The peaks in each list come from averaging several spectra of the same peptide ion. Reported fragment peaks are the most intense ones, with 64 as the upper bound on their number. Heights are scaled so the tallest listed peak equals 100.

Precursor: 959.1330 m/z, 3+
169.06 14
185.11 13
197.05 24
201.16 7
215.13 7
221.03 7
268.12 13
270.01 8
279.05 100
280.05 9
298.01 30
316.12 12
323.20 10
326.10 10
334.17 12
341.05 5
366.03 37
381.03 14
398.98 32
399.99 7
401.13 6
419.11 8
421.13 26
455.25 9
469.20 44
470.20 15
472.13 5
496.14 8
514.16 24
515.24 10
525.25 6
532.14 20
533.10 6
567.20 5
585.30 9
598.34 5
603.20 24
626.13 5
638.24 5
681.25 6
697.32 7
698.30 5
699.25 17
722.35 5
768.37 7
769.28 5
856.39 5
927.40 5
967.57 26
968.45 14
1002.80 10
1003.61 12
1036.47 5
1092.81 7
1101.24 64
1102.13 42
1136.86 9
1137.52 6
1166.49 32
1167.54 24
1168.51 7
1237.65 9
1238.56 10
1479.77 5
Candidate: [+42.0106]-ATTTDAAPVAPVEEGN[+0.9840]AAPAAAEEEPPKK (prob. 0.99)
Modified residues: acetylation on the N-terminus and deamidation on N16 | Chemical formula: C123H195N31O48 | Explained intensity: 42% | Order taken from the database: A1-T2, T4-D5, P8-V9, A10-V12, E13-A17, P19-A21, P26-K29
Fragment ions: 197.05 b2-H2O | 215.13 b2 | 298.01 b3-H2O | 316.12 b3 | 469.20 y4 | 470.20 y4 M+1 | 514.16 b5-H2O | 515.24 b5-H2O M+1 | 532.14 b5 | 533.10 b5 M+1 | 598.34 y5 | 603.20 b6 | 856.39 y7 | 927.40 y8 | 1003.61 y20++ | 1101.24 y22++ | 1136.86 y23++ | 1137.52 b12 | 1166.49 y11 | 1167.54 y11 M+1 | 1237.65 y12 | 1238.56 a13

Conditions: The sample originates from Zea mays. For these spectra the fragmentation method was HCD. MS2 resolution: low (0.5 m/z tolerance).